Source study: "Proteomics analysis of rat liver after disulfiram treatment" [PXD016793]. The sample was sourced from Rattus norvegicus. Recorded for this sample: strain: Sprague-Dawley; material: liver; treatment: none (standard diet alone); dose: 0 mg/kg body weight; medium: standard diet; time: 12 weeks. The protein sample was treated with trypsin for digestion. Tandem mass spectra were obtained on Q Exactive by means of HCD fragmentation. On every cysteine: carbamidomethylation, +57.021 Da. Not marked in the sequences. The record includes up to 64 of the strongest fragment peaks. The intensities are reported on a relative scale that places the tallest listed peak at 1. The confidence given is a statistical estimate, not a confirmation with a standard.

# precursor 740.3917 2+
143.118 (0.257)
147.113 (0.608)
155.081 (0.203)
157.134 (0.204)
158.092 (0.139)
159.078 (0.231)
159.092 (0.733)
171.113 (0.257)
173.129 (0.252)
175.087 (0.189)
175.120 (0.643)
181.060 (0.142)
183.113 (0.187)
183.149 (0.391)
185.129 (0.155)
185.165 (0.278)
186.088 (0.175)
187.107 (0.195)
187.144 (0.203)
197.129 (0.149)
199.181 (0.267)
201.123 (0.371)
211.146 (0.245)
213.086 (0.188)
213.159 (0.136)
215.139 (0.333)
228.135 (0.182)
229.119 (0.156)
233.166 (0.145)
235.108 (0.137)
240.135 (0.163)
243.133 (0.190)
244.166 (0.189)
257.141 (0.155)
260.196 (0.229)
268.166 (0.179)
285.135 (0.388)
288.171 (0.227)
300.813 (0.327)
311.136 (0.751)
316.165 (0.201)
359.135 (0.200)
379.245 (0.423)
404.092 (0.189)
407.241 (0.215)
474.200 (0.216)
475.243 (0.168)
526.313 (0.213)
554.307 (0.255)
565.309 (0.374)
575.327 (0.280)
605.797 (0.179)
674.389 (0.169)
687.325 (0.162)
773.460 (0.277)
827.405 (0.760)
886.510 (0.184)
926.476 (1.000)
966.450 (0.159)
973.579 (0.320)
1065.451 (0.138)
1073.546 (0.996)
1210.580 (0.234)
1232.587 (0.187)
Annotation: y8 at 926.476, y9 at 1073.546, y7 at 827.405, y1 at 175.120, a4 at 379.245, y5 at 565.309, a2 at 143.118, b2 at 171.113, b5 at 554.307, b4 at 407.241, a5 at 526.313, y10++ at 605.797, y1-NH3 at 158.092
Call: IGVHFVFDTAFAR
Confidence in the match: 0.99
Runners-up: none in contention
Mods: none
Formula: C71H102N18O17
Theoretical neutral mass: 1478.7670 Da
Share of listed intensity explained: 32%
Bonds covered: 7 of 12
Protein's organism: Rattus norvegicus
Neutral mass: 1478.769 Da